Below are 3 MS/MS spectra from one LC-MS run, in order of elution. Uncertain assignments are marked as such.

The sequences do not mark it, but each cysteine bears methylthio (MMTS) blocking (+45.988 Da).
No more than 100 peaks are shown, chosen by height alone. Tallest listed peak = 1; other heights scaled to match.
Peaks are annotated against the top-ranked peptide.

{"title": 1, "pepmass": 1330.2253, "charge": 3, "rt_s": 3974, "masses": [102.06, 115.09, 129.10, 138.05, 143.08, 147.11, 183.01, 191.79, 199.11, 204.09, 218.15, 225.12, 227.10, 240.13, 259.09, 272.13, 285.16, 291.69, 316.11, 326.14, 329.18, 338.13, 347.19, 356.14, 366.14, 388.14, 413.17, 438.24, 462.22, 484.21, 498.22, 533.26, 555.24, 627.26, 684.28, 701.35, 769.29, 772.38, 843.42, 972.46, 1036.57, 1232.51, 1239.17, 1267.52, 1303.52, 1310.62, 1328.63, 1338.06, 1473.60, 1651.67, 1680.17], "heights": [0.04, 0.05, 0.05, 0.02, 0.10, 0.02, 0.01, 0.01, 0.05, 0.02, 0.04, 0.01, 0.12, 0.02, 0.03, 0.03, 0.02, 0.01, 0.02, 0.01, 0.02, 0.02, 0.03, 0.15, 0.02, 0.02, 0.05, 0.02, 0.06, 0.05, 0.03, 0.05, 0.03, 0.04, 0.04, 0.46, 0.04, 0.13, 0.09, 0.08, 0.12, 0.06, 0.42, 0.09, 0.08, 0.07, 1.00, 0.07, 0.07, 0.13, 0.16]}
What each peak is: y1 147.11; y2 218.15; y3 347.19; y4 462.22; y5 533.26; y7 701.35; y8 772.38; y9 843.42; y10 972.46; y23(2+) 1267.52; b2 143.08; b3 272.13; b5 498.22; b6 627.26; b7 684.28; y1-18 129.10; y3-18 329.18; a2 115.09; int(EP-28) 199.11; int(EP) 227.10; int(AAP) 240.13; int(EE) 259.09; int(AAAA) 285.16; int(EEG) 316.11; int(EPE-18) 338.13; int(EPE) 356.14; int(PEEG) 413.17; int(PAADE) 484.21; int(PAADEA) 555.24; Imm-E 102.06
Peptide: AAEPEEGPSGDEAAAAADTDQKEEEEEEEEAAPAADEAK selected as M+2
Conf.: strong
Modified residues: none
Organism: Gallus gallus
Measured neutral mass: 3987.654 Da (M+2 peak)

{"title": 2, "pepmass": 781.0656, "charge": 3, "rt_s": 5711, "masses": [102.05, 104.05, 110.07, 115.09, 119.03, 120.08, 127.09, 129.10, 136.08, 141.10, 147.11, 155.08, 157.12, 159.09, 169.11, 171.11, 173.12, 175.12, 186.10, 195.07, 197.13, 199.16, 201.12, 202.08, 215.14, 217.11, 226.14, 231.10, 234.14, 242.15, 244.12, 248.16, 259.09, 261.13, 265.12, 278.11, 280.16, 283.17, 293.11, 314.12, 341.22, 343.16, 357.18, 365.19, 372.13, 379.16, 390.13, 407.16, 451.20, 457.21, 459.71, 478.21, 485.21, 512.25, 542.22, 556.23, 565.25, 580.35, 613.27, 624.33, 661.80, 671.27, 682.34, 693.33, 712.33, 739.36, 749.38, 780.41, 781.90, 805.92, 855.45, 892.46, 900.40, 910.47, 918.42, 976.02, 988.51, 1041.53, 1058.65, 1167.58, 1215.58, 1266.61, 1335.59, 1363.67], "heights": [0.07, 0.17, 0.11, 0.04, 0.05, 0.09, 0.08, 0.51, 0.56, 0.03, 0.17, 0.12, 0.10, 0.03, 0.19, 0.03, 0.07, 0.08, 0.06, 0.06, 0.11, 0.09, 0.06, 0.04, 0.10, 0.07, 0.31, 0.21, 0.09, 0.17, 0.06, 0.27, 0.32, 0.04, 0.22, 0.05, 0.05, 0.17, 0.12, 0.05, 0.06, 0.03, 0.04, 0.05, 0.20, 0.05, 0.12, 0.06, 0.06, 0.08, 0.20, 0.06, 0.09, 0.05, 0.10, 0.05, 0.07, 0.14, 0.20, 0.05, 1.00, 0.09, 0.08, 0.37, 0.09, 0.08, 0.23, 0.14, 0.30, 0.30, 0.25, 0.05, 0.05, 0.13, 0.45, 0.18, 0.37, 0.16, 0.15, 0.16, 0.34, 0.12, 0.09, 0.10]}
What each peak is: y1 147.11; y2 248.16; y4 478.21; y5 565.25; y9 918.42; y9(2+) 459.71; y12 1215.58; y15(2+) 749.38; y16(2+) 805.92; y17(2+) 855.45; y19(2+) 976.02; y20(2+) 1041.53; b2 259.09; b3 390.13; y9-18 900.40; y9-17(2+) 451.20; y18-18(2+) 910.47; b3-18 372.13; b4-18 485.21; b5-18 613.27; b6-18 712.33; a1 102.05; a2 231.10; int(LQV) 341.22; int(PQGASD) 556.23; Imm-M 104.05
Peptide: EEMLQVLGPKPSLPQGASDDTK selected as M+1
Conf.: very strong
Modified residues: none
Organism: Gallus gallus
Measured neutral mass: 2340.175 Da (M+1 peak)

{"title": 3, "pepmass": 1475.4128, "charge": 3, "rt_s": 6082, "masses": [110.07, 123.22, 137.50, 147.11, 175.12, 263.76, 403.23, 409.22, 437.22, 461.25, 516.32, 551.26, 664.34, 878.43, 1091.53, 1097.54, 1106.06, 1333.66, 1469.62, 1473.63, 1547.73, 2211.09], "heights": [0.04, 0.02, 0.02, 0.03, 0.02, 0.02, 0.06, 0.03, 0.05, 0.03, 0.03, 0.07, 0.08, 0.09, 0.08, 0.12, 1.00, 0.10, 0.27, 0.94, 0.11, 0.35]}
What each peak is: y1 147.11; b19 2211.09; b19(2+) 1106.06; b19-17(2+) 1097.54; Imm-H 110.07
Peptide: RLYDEYGVQGWAIVQFLGDAVFIPAGAPHQVHNLYSCIK selected as M+3
Conf.: weak
Could also be: VMVDTLVEQEIRTSVVTTEEVEELPREYLETNWTTER (very weak); RLYDEYGVQGWAIVQFLGDAVFIPAGAPHQVHN[Deamidated]LYSCIK selected as M+2 (very weak)
Measured neutral mass: 4423.217 Da (M+3 peak)

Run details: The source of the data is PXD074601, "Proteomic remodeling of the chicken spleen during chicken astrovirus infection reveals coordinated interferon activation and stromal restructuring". Origin (species): Gallus gallus. Sample conditions: strain: specific-pathogen-free White Leghorn; material: spleen; time: 4 days post-infection. The digestion used trypsin. Mass spectrometer: Q Exactive.